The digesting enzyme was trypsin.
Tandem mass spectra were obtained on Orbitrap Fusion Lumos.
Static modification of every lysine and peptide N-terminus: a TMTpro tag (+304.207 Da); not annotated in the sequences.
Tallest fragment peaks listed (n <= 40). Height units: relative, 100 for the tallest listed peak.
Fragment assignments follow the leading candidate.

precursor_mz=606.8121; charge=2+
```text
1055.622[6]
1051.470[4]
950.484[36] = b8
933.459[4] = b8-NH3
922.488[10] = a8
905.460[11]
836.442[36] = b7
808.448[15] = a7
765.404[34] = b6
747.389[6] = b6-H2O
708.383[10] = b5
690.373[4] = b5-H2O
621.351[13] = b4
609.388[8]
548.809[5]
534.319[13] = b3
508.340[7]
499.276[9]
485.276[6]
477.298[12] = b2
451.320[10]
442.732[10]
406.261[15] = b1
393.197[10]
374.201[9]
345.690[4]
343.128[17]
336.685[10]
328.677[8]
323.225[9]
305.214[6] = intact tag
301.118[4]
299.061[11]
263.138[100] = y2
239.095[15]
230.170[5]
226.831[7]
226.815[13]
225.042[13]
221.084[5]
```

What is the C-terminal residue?
Phenylalanine, i.e. F.

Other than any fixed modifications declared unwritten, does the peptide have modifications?
No reportable modification.

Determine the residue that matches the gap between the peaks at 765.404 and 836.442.
The gap equals 71.038 and corresponds to alanine (A), which has a residue mass of 71.037.

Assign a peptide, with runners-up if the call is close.
TAGSSGANPF (0.99)

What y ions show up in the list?
y2.

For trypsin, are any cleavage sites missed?
None.